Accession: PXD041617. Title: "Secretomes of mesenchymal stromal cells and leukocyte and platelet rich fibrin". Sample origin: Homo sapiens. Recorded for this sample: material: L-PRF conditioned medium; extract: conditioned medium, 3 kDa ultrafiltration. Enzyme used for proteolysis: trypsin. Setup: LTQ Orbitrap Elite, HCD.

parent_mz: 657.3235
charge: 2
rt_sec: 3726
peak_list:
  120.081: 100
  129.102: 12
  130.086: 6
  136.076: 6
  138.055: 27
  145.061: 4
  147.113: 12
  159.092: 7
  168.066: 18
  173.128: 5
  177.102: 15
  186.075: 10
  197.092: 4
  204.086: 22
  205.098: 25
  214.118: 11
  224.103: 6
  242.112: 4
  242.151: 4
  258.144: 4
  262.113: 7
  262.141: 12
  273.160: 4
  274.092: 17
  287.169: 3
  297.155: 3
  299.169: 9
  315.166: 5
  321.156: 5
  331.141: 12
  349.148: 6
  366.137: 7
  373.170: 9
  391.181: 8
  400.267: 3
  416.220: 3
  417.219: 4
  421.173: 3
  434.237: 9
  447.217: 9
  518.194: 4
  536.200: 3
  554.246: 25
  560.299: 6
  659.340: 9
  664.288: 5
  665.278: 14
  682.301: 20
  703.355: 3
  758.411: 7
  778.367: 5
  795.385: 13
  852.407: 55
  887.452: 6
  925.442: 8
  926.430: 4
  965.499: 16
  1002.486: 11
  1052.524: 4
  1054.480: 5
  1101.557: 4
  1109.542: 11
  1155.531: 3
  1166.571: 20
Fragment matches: {"Imm-F": 120.081, "y1-H2O": 129.102, "y1-NH3": 130.086, "Imm-Y": 136.076, "internal GS": 145.061, "y1": 147.113, "a2": 177.102, "b2": 205.098, "internal IQ": 242.151, "internal GSL": 258.144, "y2": 262.141, "internal GIQ": 299.169, "internal GGSL": 315.166, "a4": 321.156, "b4-H2O": 331.141, "b4": 349.148, "y3-H2O": 373.170, "y3": 391.181, "internal QYE": 421.173, "internal QYED": 536.200, "y4": 554.246, "y5-H2O": 664.288, "y5-NH3": 665.278, "y5": 682.301, "y6-NH3": 778.367, "y6": 795.385, "y7": 852.407, "y8": 965.499, "b10": 1052.524, "y10": 1109.542, "y11": 1166.571}
Candidate sequences: {"FGGSLGIQYEDK": "99%"}
Molecular formula: C59H88N14O20; Precursor mass error: +1.9 ppm; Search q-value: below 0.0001; Protein: Complement component C8 alpha chain (C8A, P07357); Neutral mass: 1312.632 Da; Specificity: one end was not made by the enzyme